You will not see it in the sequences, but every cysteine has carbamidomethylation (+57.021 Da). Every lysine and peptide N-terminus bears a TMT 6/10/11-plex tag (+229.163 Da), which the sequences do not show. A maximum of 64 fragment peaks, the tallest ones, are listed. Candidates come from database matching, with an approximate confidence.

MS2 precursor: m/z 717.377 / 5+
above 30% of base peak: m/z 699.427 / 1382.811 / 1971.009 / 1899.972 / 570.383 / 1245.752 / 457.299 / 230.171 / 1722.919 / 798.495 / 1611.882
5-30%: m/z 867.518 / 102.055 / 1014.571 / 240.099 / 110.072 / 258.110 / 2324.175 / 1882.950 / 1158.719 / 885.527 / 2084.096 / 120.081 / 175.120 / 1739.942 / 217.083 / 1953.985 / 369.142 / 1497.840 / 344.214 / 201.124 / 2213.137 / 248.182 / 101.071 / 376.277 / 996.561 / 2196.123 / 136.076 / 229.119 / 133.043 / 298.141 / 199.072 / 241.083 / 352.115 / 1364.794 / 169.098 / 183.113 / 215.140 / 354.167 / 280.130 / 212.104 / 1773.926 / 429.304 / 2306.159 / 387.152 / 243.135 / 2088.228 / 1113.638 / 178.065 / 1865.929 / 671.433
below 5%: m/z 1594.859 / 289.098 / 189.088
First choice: NLLEVSEVEQELACQNDHSSALQNIKR (near certain, 99%)
Modifications: only the fixed ones
Cleavages seen: 19 of 26
Protein match: Vacuolar protein sorting-associated protein 45 (VPS45, Q9NRW7)
Location: 346-372
Species: Homo sapiens
Precursor neutral mass: 3581.849 Da
What each peak is: 175.120 = y1; 1158.719 = y8; 1245.752 = y9; 1382.811 = y10; 1497.840 = y11; 1611.882 = y12; 1739.942 = y13; 1899.972 = y14; 1971.009 = y15; 2084.096 = y16; 2213.137 = y17; 344.214 = b1; 457.299 = b2; 570.383 = b3; 699.427 = b4; 798.495 = b5; 885.527 = b6; 1014.571 = b7; 1113.638 = b8; 1364.794 = y10-H2O; 1722.919 = y13-NH3; 1882.950 = y14-NH3; 2196.123 = y17-NH3; 2324.175 = y18-NH3; 867.518 = b6-H2O; 996.561 = b7-H2O; 1594.859 = b12-H2O; 1953.985 = b15-H2O; 429.304 = a2; 671.433 = a4; 189.088 = int SE-CO; 199.072 = int SE-H2O; 201.124 = int EV-CO; 215.140 = int LE-CO; 217.083 = int SE; 229.119 = int EV; 240.099 = int EQ-H2O; 243.135 = int LE; 258.110 = int EQ; 289.098 = int CQ; 369.142 = int EQE-H2O; 387.152 = int EQE; 101.071 = Imm-Q; 102.055 = Imm-E; 110.072 = Imm-H; 133.043 = Imm-C(cam); 230.171 = intact tag

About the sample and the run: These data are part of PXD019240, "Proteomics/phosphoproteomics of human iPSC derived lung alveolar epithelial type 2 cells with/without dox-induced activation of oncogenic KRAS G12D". Source organism: Homo sapiens. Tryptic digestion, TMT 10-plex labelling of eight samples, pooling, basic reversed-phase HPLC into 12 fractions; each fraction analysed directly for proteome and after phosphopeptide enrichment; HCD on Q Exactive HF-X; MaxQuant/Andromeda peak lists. The sample: strain: iPSC line with NKX2-1 GFP and SFTPC tdTomato reporters; material: iPSC-derived alveolar epithelial type 2 cells; genotype: doxycycline-inducible KRAS G12D in AAVS1; extract: whole proteome; tmt mix: doxycycline vs vehicle. The digestion used trypsin. The spectra were recorded on Q Exactive HF-X. Charge deconvolution was applied to those fragments whose charge was readable.